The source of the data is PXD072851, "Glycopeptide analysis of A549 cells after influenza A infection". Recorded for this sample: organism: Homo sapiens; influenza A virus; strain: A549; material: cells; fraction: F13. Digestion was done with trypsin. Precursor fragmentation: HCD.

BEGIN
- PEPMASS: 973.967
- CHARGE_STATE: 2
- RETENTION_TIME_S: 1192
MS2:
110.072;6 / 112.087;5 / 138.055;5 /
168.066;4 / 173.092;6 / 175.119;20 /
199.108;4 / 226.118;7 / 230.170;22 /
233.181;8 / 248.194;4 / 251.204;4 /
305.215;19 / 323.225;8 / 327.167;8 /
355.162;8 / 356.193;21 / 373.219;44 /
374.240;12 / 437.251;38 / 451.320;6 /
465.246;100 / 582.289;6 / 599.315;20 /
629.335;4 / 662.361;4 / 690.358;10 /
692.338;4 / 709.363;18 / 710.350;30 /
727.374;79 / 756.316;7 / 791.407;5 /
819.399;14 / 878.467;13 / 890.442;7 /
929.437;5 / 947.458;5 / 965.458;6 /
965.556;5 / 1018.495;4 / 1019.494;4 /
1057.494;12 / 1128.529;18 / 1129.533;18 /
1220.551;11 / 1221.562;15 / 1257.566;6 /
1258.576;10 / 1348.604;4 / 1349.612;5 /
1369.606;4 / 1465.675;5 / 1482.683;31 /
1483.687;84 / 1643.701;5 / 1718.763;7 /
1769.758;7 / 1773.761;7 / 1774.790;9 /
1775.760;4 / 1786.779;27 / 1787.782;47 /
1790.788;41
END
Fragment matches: 175.12 = y1, 373.22 = y3, 599.32 = y5, 727.37 = y6, 929.44 = y8, 1057.49 = y10, 1128.53 = y11, 1257.57 = y12, 1482.68 = y14, 465.25 = b1, 690.36 = b3, 819.40 = b4, 890.44 = b5, 947.46 = b6, 1018.50 = b7, 1220.55 = b9, 1348.60 = b10, 356.19 = y3-NH3, 582.29 = y5-NH3, 709.36 = y6-H2O, 710.35 = y6-NH3, 437.25 = a1, 662.36 = a3, 791.41 = a4, 965.46 = prec-NH3²⁺, 199.11 = int(PT), 226.12 = int(PQ), 355.16 = int(PQE), 112.09 = immonium R-NH3, 305.22 = whole tag, 1019.49 = b7 13C, 1129.53 = y11 13C, 1221.56 = b9 13C, 1258.58 = y12 13C, 1349.61 = b10 13C
Sequence: (tmtpro)-C(cam)PQEAGASDQPEPTR, near certain, 99%
Mods: a TMTpro tag on the N-terminus and carbamidomethylation on C1; Molecular formula: C73[13C]7H128N22[15N]2O30S; Calculated monoisotopic mass: 1945.9124 Da; Share of listed intensity explained: 62%; Species: Homo sapiens; Measured neutral mass: 1945.919 Da